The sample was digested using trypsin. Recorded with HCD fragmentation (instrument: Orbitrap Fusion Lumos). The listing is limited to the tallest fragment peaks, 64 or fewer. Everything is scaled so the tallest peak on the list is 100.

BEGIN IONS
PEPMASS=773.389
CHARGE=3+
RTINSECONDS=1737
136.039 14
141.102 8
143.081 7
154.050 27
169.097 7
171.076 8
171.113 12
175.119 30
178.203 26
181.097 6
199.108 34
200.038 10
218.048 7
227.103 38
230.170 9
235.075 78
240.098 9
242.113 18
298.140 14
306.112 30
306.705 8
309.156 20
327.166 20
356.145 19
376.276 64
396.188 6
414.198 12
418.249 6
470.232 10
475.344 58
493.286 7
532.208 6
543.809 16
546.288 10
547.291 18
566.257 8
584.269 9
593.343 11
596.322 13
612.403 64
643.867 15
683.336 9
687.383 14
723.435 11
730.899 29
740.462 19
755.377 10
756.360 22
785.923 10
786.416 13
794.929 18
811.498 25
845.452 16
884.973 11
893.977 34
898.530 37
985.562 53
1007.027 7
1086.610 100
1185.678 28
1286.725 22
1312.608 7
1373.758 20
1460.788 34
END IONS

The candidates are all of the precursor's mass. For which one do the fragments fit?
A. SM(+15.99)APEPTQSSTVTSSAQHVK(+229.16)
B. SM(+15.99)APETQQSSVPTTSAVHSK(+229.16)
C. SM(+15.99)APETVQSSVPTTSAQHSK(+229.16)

Answer: A

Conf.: confident, 99%
Explained peaks: y1 = 376.276, y2 = 475.344, y3 = 612.403, y3^2 = 306.705, y4 = 740.462, y5 = 811.498, y6 = 898.530, y7 = 985.562, y7^2 = 493.286, y8 = 1086.610, y8^2 = 543.809, y9 = 1185.678, y9^2 = 593.343, y10 = 1286.725, y10^2 = 643.867, y11 = 1373.758, y11^2 = 687.383, y12 = 1460.788, y12^2 = 730.899, y13^2 = 794.929, y14^2 = 845.452, y15^2 = 893.977, y17^2 = 1007.027, b2 = 235.075, b3 = 306.112, b5 = 532.208, y4-NH3 = 723.435, y13-H2O^2 = 785.923, y13-NH3^2 = 786.416, y15-H2O^2 = 884.973, b2-CH4SO = 171.076, b3-CH4SO = 242.113, internal AP-CO = 141.102, internal AP = 169.097, internal PT-CO = 171.113, internal PT-H2O = 181.097, internal PT = 199.108, internal PE = 227.103, internal APE = 298.140, internal PTQ-H2O = 309.156, internal PTQ = 327.166, internal PTQS = 414.198, cleaved tag = 230.170